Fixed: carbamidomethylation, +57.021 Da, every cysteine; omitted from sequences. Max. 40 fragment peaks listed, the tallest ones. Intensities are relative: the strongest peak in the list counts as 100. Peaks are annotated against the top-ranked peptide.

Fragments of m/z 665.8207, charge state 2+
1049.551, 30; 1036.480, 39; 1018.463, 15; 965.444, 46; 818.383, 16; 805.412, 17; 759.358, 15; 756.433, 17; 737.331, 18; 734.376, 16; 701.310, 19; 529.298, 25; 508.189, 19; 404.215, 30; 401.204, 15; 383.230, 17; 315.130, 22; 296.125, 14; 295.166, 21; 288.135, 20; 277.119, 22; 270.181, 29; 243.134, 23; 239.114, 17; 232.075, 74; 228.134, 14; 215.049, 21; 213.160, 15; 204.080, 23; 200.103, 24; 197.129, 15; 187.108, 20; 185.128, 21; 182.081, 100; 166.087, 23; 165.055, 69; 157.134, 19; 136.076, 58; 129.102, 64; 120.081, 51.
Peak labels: imm(F) 120.081; imm(Y) 136.076; int(AL-CO) 157.134; y1 182.081; int(AL) 185.128; a2 204.080; b2 232.075; int(FE) 277.119; y2 295.166; int(TVEA) 401.204; b4 508.189; b6 737.331; b7-H2O 818.383; b8 965.444; b9-H2O 1018.463; b9 1036.480
ID: ACFEKTVEALY, probability 0.99
Mods: only the fixed ones
Calculated mass: 1329.6275 Da
Mass error: -0.5 ppm
Backbone bonds with an ion: 6 of 10
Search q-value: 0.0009

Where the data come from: The sample was sourced from Caenorhabditis elegans. Cleaved with chymotrypsin.